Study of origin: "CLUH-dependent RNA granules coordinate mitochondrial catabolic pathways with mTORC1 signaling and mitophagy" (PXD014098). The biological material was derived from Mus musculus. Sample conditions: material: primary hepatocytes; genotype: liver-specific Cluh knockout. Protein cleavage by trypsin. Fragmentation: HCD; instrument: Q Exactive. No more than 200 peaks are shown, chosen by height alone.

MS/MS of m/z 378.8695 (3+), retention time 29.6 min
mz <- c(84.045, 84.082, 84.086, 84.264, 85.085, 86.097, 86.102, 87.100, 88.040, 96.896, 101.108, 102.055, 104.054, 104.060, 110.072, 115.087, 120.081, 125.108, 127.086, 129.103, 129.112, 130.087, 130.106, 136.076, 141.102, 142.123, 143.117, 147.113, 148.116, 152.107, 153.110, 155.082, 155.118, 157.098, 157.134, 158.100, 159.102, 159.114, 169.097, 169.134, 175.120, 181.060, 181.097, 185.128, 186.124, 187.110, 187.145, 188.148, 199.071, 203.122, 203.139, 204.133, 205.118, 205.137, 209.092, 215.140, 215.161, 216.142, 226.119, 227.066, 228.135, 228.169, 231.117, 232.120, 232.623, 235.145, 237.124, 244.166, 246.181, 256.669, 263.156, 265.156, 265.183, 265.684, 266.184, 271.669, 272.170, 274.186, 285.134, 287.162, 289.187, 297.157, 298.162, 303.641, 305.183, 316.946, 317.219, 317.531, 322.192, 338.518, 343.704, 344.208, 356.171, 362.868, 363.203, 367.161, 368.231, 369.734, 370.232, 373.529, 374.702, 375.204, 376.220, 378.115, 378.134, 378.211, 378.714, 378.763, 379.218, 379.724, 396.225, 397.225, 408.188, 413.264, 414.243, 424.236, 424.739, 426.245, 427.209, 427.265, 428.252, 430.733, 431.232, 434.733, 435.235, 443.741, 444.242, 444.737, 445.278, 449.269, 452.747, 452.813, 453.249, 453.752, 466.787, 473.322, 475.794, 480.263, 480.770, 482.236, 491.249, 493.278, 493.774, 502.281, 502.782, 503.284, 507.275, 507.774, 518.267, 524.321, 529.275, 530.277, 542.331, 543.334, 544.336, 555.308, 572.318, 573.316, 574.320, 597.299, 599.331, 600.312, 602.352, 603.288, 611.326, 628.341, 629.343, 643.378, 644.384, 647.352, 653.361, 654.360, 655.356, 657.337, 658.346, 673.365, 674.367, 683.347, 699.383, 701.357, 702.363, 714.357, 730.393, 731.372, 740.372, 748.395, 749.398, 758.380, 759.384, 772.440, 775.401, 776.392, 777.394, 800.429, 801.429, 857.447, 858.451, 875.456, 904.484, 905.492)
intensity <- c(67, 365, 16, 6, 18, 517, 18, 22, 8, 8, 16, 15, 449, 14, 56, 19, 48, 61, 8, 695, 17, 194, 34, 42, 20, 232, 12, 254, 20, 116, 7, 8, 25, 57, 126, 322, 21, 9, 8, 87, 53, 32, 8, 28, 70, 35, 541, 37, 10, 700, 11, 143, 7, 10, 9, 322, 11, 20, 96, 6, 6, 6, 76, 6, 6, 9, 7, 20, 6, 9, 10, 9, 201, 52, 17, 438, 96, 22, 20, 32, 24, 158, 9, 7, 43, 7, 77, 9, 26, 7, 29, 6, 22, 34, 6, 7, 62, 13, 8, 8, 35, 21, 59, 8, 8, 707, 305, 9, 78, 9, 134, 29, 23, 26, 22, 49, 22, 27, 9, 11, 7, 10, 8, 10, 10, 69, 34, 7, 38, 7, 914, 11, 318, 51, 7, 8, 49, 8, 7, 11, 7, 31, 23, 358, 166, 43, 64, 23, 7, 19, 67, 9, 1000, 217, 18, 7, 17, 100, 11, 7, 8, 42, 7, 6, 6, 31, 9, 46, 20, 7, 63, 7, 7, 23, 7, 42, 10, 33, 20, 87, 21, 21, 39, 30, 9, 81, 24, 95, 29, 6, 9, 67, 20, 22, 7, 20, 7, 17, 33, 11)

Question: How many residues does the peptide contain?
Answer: 11 residues long.

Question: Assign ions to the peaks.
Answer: 147.113 (y1), 204.133 (y2), 305.183 (y3), 376.220 (y4), 491.249 (y5), 647.352 (y6), 748.395 (y7), 374.702 (y7++), 424.236 (y8++), 904.484 (y9), 452.747 (y9++), 502.281 (y10++), 231.117 (b2), 129.103 (y1-H2O), 130.087 (y1-NH3), 186.124 (y2-H2O), 187.110 (y2-NH3), 237.124 (y5-H2O++), 730.393 (y7-H2O), 731.372 (y7-NH3), 443.741 (y9-H2O++), 493.278 (y10-H2O++), 203.122 (a2), 84.082 (immonium K-NH3), 88.040 (immonium D), 101.108 (immonium K), 104.054 (immonium M), 129.112 (immonium R), 85.085 (immonium K-NH3 isotope), 130.106 (y1-H2O isotope), 148.116 (y1 isotope), 205.137 (y2 isotope), 232.120 (b2 isotope), 375.204 (y7++ isotope), 424.739 (y8++ isotope), 444.242 (y9-H2O++ isotope), 453.249 (y9++ isotope), 453.752 (y9++ 2nd isotope), 502.782 (y10++ isotope), 503.284 (y10++ 2nd isotope), 749.398 (y7 isotope), 905.492 (y9 isotope)

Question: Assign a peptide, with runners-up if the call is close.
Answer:
- MVGVTRDATGK (firm)
Further peaks fit a co-eluting peptide: LTPQAVK (2+), giving 215.140 (b2), 246.181 (y2), 317.219 (y3), 445.278 (y4), 542.331 (y5), 643.378 (y6)